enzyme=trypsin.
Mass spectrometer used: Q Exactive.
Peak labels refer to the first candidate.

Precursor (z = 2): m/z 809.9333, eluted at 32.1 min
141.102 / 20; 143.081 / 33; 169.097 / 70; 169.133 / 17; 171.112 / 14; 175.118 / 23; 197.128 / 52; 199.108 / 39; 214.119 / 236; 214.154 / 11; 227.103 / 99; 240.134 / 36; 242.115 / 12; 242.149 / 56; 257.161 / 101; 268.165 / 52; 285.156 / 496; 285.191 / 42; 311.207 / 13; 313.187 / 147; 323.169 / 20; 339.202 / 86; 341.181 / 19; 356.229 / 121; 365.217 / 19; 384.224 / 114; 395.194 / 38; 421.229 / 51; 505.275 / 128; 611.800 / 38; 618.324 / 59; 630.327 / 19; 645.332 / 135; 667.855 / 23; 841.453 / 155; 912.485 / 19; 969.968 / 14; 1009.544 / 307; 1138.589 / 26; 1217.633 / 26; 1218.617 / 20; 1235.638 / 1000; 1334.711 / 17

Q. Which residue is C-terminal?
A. That is arginine (R).

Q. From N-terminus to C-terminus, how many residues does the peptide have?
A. 18 residues long.

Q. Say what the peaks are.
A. [(175.118, "y1 +R"), (645.332, "y7"), (841.453, "y9 +PV"), (421.229, "y9^2"), (912.485, "y10 +A"), (1009.544, "y11 +P"), (505.275, "y11^2"), (1138.589, "y12 +E"), (1235.638, "y13 +P"), (618.324, "y13^2"), (1334.711, "y14 +V"), (667.855, "y14^2"), (143.081, "b2 +AA"), (214.119, "b3 +A"), (285.156, "b4 +A"), (384.224, "b5 +V"), (1217.633, "y13-H2O"), (1218.617, "y13-NH3"), (257.161, "a4"), (356.229, "a5"), (141.102, "internal PA-CO"), (169.097, "internal PA"), (169.133, "internal VP-CO"), (171.112, "internal AV"), (197.128, "internal VP"), (199.108, "internal PE-CO"), (227.103, "internal PE"), (242.149, "internal AAV"), (268.165, "internal AVP"), (313.187, "internal AAAV"), (339.202, "internal AAVP"), (365.217, "internal PAPV"), (395.194, "internal PEPA")]

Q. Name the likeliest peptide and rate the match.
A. AAAAVPEPAPVPATSGGR, 99%

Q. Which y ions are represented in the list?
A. y1, y7, y9, y10, y11, y12, y13 and y14.

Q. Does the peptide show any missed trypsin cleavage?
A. No missed cleavages.

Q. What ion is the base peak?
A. m/z 1235.638, ion y13, the last 13 residues (PEPAPVPATSGGR), charge 1+.